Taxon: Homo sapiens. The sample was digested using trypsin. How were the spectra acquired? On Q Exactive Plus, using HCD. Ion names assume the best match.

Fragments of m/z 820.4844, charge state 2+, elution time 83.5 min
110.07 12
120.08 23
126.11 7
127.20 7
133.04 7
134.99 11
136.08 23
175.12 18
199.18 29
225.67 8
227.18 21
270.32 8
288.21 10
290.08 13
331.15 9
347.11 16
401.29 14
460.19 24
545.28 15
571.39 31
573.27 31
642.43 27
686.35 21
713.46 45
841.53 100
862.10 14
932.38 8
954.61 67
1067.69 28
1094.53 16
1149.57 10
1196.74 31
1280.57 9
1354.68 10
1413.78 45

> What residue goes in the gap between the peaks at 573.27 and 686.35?
The separation is 113.08, consistent with leucine or isoleucine (L/I) at residue mass 113.08.

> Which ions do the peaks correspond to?
175.12 [y1 +R]; 288.21 [y2 +L]; 401.29 [y3 +L]; 571.39 [y5 +GI]; 642.43 [y6 +A]; 713.46 [y7 +A]; 841.53 [y8 +Q]; 954.61 [y9 +I]; 1067.69 [y10 +L]; 1196.74 [y11 +E]; 1413.78 [y13 +GC(cam)]; 227.18 [b2 +IL]; 573.27 [b5 +GC(cam)E]; 686.35 [b6 +L]; 199.18 [a2]; 545.28 [a5]; 290.08 [int C(cam)E]; 460.19 [int LGC(cam)E]

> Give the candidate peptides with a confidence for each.
ILGC(cam)ELIQAAGILLR - confident

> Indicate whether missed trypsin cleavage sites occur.
Count: 0.

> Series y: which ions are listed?
y1, y2, y3, y5, y6, y7, y8, y9, y10, y11 and y13.

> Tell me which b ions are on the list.
b2, b5 and b6.

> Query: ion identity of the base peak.
m/z 841.53: y8, the last 8 residues (QAAGILLR), charge 1+.